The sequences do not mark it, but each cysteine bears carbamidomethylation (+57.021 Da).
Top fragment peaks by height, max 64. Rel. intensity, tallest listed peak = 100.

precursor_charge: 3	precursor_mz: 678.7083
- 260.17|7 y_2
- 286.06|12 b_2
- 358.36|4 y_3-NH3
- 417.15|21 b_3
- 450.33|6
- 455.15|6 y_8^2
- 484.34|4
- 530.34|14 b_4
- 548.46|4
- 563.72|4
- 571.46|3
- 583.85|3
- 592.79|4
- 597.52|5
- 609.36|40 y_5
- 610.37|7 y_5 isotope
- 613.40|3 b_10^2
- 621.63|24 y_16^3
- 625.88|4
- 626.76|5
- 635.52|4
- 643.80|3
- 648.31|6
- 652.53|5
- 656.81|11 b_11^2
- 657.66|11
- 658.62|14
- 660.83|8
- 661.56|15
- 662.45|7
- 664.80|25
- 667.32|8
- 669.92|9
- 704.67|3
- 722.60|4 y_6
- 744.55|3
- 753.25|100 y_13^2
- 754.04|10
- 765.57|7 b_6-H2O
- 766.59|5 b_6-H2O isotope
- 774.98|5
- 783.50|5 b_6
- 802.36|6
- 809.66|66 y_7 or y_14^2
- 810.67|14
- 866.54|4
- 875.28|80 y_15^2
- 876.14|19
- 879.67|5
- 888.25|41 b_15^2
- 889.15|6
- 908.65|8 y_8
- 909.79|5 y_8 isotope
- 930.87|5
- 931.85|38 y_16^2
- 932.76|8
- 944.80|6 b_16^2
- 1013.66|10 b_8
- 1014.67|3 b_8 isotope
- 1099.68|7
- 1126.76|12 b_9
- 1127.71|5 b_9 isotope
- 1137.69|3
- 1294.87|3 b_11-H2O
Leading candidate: [+43.0058]-EIMIPRTEIVSLPHDIK
P(correct): 90%
Calculated mass: 2033.0979 Da; Explained intensity: 68%; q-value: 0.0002; From protein: UPF0053 protein YhdP (yhdP, O07585); Position in protein: 218-234; Taxon: Bacillus subtilis

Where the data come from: Taxon: Bacillus subtilis subsp. subtilis str. 168. Conditions of this sample: strain: 168 trp+; material: cells; extract: Lys-C digest; method: LTQ Orbitrap Elite, CID. Precursors were fragmented using CID. Low-resolution MS/MS; allow 0.5 m/z on fragment masses.